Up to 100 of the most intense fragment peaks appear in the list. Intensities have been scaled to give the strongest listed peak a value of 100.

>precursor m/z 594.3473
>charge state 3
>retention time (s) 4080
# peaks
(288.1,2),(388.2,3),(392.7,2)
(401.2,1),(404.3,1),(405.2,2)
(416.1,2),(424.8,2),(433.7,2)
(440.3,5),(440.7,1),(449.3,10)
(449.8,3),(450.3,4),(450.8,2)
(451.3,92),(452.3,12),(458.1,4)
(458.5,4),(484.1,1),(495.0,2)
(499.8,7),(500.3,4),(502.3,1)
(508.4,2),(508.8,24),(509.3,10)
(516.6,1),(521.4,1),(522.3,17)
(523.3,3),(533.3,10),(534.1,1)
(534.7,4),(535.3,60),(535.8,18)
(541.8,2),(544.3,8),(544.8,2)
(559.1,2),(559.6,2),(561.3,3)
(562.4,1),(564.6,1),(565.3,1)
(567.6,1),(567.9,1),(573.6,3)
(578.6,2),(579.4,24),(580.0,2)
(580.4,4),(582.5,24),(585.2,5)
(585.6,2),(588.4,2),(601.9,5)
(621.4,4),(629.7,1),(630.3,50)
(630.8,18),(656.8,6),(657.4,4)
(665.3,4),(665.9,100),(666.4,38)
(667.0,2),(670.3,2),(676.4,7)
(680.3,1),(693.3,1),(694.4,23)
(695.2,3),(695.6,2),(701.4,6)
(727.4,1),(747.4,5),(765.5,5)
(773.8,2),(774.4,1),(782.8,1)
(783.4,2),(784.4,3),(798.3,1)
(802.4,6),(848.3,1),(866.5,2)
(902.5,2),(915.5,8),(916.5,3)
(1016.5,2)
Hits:
1. [+304.2071]-DIPATLTADGAK[+304.2071] - 0.99
Calculated mass: 1780.0228 Da; Error: -1.5 ppm; Intensity explained: 67%; Species: Streptomyces formicae; Residues the ladder does not order: D1-I2, P3-A4
Marked peaks: 451.3 is y1 | 522.3 is y2 | 579.4 is y3 | 694.4 is y4 | 765.5 is y5 | 866.5 is y6 | 433.7 is y6++ | 533.3 is b2 | 701.4 is b4 | 802.4 is b5 | 915.5 is b6 | 1016.5 is b7 | 508.8 is b7++ | 544.3 is b8++ | 601.9 is b9++ | 665.9 is b11++ | 561.3 is y3-H2O | 676.4 is y4-H2O | 747.4 is y5-H2O | 784.4 is b5-H2O | 449.3 is b6-H2O++ | 535.3 is b8-H2O++ | 630.3 is b3 or b10++ | 452.3 is y1 M+1 | 523.3 is y2 M+1 | 534.1 is b2 M+1 | 562.4 is y3-H2O M+1 | 695.2 is y4 M+1 | 916.5 is b6 M+1

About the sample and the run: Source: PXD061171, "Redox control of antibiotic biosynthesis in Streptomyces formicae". Species sampled: Streptomyces formicae. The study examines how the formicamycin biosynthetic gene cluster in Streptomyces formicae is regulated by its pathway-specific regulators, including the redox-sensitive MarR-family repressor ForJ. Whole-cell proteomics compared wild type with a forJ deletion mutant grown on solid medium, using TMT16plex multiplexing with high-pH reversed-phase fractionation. Experimental condition: material: whole-cell biomass; medium: SFM agar; time: 5 days growth. Proteins were cut into peptides with trypsin. Fragmentation was carried out by CID, with Orbitrap Eclipse as the instrument. The fragment scans are low resolution (about ±0.5 m/z).